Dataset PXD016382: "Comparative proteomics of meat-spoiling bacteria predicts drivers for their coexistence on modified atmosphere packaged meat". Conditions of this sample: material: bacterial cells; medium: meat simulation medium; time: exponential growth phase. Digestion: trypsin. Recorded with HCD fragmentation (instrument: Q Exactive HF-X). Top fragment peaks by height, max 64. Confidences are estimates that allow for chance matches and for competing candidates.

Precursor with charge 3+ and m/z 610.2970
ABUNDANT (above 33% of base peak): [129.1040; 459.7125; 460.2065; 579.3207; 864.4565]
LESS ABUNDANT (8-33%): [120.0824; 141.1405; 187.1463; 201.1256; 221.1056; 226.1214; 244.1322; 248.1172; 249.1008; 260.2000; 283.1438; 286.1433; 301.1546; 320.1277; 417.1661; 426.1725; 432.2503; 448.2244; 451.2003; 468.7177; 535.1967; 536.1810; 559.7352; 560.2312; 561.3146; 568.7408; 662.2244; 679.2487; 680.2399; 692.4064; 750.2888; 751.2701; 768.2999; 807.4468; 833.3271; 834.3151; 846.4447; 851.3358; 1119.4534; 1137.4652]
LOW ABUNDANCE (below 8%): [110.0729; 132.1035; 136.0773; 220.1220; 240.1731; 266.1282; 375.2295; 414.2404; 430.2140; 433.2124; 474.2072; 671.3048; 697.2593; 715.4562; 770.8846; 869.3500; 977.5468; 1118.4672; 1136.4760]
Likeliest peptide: (pyro)-QHGDDSGATLGDIFGDKL (confidence 0.90)
Modified residues: cyclisation to pyroglutamate on the N-terminus
Elemental formula: C78H117N21O30
Theoretical neutral mass: 1827.8275 Da
Precursor error: +22.7 ppm
Share of listed intensity explained: 46%
Cleavages seen: 12 of 17
Organism: Leuconostoc gelidum
Peak labels: imm. H 110.0729, imm. F 120.0824, y1 132.1035, a2 221.1056, b2 249.1008, y2 260.2000, LGD internal 286.1433, GDK internal 301.1546, FGD internal 320.1277, y3 375.2295, y4-H2O 414.2404, y4 432.2503, GDIF internal 433.2124, FGDK internal 448.2244, b10-H2O++ 474.2072, b5 536.1810, b12-H2O++ 560.2312, y5-H2O 561.3146, y5 579.3207, b7-H2O 662.2244, b7 680.2399, y6 692.4064, b8 751.2701, b9-H2O 834.3151, y8-H2O 846.4447, y8 864.4565, y9 977.5468, b12-H2O 1119.4534, b12 1137.4652